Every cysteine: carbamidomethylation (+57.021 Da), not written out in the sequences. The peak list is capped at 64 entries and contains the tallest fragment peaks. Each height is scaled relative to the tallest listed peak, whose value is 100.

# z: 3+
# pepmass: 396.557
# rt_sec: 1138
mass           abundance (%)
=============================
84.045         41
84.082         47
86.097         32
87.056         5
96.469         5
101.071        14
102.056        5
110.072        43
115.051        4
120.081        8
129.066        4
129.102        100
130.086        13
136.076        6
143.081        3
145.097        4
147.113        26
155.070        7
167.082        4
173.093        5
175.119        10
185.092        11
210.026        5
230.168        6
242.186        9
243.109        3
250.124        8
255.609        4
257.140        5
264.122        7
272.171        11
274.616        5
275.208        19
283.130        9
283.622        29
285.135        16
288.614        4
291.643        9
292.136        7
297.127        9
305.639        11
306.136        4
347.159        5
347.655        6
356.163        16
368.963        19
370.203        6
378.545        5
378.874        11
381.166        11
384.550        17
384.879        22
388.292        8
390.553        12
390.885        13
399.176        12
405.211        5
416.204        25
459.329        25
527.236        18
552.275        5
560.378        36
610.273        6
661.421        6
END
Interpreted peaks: [(129.102, "y1-H2O"), (84.082, "K-NH3 immonium"), (110.072, "H immonium"), (84.045, "Q-NH3 immonium"), (560.378, "y5"), (86.097, "L/I immonium"), (147.113, "y1"), (459.329, "y4"), (275.208, "y2"), (527.236, "b4"), (285.135, "b2"), (356.163, "b6-H2O^2"), (101.071, "Q immonium"), (130.086, "y1-NH3"), (390.885, "precursor-NH3^3"), (399.176, "b3"), (390.553, "precursor-H2O^3"), (305.639, "b5-H2O^2"), (381.166, "b3-H2O"), (242.186, "internal-LK"), (388.292, "y3"), (120.081, "F immonium"), (264.122, "b4^2"), (610.273, "b5-H2O"), (661.421, "y6"), (230.168, "y4^2"), (257.140, "a2"), (173.093, "internal-TA"), (87.056, "N immonium"), (145.097, "internal-TA-CO"), (306.136, "b5-NH3^2"), (255.609, "b4-NH3^2"), (243.109, "internal-NQ")]
Likeliest peptide: HFNQTTALKK 99%
PTMs: none
Elemental formula: C53H86N16O15
Theoretical neutral mass: 1186.6459 Da
Cleavages seen: 8 of 9
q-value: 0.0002
Source protein: Uncharacterized protein (WBGene00118203, A0A2A6D0L3)
Residues: 1273-1282
Measured neutral mass: 1186.649 Da
Residues the ladder does not order: H1-F2

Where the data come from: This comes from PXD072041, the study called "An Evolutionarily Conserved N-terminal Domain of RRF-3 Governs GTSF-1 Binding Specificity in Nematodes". The study covers Caenorhabditis briggsae and Pristionchus pacificus. Experimental condition: material: whole animals (gravid adults); genotype: wild type; treatment: IgG control (rabbit IgG); time: adult; extract: immunoprecipitation. The proteins were cleaved with trypsin. Run on Q Exactive Plus, fragmented with HCD.